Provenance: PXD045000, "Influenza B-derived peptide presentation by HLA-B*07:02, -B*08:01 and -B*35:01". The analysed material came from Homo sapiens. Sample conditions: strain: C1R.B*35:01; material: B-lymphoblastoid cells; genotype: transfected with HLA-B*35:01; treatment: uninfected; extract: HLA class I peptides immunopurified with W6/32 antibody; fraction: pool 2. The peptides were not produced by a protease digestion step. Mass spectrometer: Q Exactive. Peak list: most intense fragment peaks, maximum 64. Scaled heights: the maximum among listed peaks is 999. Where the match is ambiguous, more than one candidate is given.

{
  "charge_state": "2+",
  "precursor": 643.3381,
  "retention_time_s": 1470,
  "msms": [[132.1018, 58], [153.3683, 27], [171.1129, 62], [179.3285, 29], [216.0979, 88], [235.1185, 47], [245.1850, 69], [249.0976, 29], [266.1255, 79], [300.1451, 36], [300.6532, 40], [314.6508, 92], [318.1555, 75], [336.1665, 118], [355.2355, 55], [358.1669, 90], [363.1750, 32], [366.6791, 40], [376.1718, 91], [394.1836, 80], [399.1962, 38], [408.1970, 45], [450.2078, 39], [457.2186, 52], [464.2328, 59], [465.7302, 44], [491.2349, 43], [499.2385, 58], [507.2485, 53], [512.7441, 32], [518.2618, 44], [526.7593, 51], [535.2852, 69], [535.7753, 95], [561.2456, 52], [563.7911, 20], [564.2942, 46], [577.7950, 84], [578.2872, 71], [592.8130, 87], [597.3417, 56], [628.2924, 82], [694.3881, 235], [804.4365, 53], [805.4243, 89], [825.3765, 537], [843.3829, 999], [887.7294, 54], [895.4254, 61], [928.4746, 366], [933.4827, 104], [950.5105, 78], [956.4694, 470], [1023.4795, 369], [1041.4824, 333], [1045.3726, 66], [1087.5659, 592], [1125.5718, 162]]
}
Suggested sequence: TPHQQPHSQIL
How sure: 0.99
Calculated mass: 1284.6575 Da
Mass error: +3.2 ppm
Matched intensity: 43%
Bonds covered: 9 of 10
From protein: Ubiquitin-associated protein 2-like (UBAP2L, Q14157)
Measured neutral mass: 1284.662 Da
Fragment ions:
132.1018: y1
171.1129: a2
245.1850: y2
318.1555: b3-H2O
336.1665: b3
355.2355: y3-H2O
363.1750: PHQ internal
394.1836: HQQ internal
450.2078: QPHS internal
457.2186: b8++
464.2328: b4
491.2349: PHQQ internal
535.2852: y9-H2O++
535.7753: y9-NH3++
577.7950: b10++
592.8130: y10++
597.3417: y5
694.3881: y6
804.4365: y7-H2O
805.4243: y7-NH3
895.4254: b8-H2O
933.4827: y8-NH3
950.5105: y8
1023.4795: b9-H2O
1041.4824: b9
1087.5659: y9